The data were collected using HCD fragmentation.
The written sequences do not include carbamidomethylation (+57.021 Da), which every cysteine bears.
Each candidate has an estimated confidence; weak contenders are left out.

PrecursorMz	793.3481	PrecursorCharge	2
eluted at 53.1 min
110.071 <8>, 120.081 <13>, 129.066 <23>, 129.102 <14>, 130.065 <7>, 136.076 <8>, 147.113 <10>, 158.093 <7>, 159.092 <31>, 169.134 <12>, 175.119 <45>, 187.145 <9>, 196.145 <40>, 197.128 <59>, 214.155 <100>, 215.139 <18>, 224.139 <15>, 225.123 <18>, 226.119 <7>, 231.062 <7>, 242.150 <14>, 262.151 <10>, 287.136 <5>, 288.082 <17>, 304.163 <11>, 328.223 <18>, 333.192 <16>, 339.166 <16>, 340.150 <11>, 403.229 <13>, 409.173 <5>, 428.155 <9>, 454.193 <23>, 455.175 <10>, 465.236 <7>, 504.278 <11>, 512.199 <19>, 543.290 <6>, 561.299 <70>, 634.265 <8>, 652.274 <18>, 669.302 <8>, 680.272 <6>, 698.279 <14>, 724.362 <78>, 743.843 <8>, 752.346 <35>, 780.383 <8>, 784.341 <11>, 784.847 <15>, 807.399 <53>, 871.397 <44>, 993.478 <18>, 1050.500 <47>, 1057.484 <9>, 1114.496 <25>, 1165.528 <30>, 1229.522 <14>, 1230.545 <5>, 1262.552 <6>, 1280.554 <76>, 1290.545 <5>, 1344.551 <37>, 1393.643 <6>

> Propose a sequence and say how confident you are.
QIDDGWM[+15.9949]YGTVER
Confidence: 99%

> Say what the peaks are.
136.076  imm Y
158.093  y1-NH3
159.092  imm W
175.119  y1
214.155  a2
224.139  b2-H2O
225.123  b2-NH3
231.062  int. DD
242.150  b2
287.136  y2-NH3
288.082  int. DDG
304.163  y2
339.166  b3-H2O
340.150  b3-NH3
403.229  y3
454.193  b4-H2O
455.175  b4-NH3
504.278  y4
512.199  b5-NH3
543.290  y5-H2O
561.299  y5
698.279  b6-NH3
724.362  y6
784.341  parent-H2O^2+
784.847  parent-H2O^2+ isotope
807.399  y7-CH4SO
871.397  y7
993.478  y8-CH4SO
1050.500  y9-CH4SO
1057.484  y8
1114.496  y9
1165.528  y10-CH4SO
1229.522  y10
1280.554  y11-CH4SO
1344.551  y11
1393.643  y12-CH4SO